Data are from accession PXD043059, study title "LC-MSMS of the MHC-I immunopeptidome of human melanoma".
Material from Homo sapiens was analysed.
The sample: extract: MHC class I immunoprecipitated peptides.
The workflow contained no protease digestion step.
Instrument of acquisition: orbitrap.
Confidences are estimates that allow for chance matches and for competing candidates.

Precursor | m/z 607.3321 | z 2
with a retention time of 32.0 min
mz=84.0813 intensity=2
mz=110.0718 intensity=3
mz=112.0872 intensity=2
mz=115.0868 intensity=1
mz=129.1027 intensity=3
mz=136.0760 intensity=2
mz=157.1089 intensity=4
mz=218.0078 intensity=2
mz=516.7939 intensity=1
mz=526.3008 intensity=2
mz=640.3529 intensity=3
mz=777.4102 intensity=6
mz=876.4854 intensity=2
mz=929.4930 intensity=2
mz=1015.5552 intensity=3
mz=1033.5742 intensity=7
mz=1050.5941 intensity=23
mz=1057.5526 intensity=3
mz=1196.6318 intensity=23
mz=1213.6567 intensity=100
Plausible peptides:
- RQNALGHVRY (prob. 0.90)
Formula: C52H84N20O14
Theoretical neutral mass: 1212.6476 Da
Intensity explained: 66%
Backbone bonds with an ion: 6 of 9
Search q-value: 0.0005
Annotated peaks: 1213.66 (parent); 777.41 (b7); 640.35 (b6); 110.07 (Imm-H); 1057.55 (y9); 1015.56 (b9-NH3); 929.49 (y8); 876.49 (b8); 112.09 (Imm-R-NH3); 136.08 (Imm-Y); 516.79 (b9^2+)